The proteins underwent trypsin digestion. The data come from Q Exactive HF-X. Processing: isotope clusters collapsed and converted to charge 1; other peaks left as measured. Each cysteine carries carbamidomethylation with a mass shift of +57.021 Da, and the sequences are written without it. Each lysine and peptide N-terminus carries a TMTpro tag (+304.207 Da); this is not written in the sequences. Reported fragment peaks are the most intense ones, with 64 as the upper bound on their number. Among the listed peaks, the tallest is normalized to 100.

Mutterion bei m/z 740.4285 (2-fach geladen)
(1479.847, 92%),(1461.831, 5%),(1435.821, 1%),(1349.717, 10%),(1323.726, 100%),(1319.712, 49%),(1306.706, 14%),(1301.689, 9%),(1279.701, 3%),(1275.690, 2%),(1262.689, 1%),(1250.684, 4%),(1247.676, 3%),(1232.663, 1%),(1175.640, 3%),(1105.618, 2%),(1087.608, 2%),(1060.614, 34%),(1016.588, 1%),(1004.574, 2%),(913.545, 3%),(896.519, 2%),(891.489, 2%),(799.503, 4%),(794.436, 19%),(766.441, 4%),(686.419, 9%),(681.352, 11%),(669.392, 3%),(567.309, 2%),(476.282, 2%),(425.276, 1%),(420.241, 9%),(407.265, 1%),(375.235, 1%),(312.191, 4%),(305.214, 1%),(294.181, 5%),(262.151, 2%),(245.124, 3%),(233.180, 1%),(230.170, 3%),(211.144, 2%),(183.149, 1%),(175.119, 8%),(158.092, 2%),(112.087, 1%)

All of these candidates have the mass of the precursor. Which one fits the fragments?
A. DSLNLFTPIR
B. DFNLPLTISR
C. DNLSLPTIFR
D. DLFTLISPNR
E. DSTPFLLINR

Answer: B

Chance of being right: 99%
Marked peaks:
- imm R-NH3, 112.087
- y1-NH3, 158.092
- y1, 175.119
- y2-NH3, 245.124
- y2, 262.151
- internal-PLT-H2O, 294.181
- whole tag, 305.214
- internal-PLT, 312.191
- y3, 375.235
- b1, 420.241
- internal-LPLT, 425.276
- y4, 476.282
- b2, 567.309
- y6-NH3, 669.392
- b3, 681.352
- y6, 686.419
- a4, 766.441
- b4, 794.436
- y7, 799.503
- b5, 891.489
- y8-NH3, 896.519
- y8, 913.545
- b6, 1004.574
- y9, 1060.614
- b7-H2O, 1087.608
- b7, 1105.618
- precursor, 1479.847